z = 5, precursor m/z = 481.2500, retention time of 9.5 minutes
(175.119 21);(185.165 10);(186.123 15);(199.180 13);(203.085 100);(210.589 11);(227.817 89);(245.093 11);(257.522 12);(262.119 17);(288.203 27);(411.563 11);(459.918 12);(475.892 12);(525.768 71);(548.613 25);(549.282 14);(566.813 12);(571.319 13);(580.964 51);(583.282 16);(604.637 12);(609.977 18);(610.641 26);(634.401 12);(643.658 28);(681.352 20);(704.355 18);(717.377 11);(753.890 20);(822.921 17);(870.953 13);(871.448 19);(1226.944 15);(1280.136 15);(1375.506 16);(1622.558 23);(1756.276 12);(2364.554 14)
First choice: FNVLTSPHVNKDARDQYEIR
Est. probability: 0.99
Modifications: none; Molecular formula: C105H164N32O33; Calculated mass: 2401.2139 Da; Intensity explained: 39%; Cleavages seen: 12 of 19; Neutral mass: 2401.214 Da; Order not fixed by the main ion series: F1-N2, N10-K11, A13-E18
What each peak is: {"y1": 175.119, "b2-NH3": 245.093, "b2": 262.119, "y2": 288.203, "y8^2+": 525.768, "y13^3+": 548.613, "y14^3+": 580.964, "y9^2+": 583.282, "y15^3+": 609.977, "y16^3+": 643.658, "y17^3+": 681.352, "y11^2+": 704.355, "y12^2+": 753.890}

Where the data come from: Proteins were cut into peptides with trypsin. Acquisition instrument: Orbitrap Exploris 240.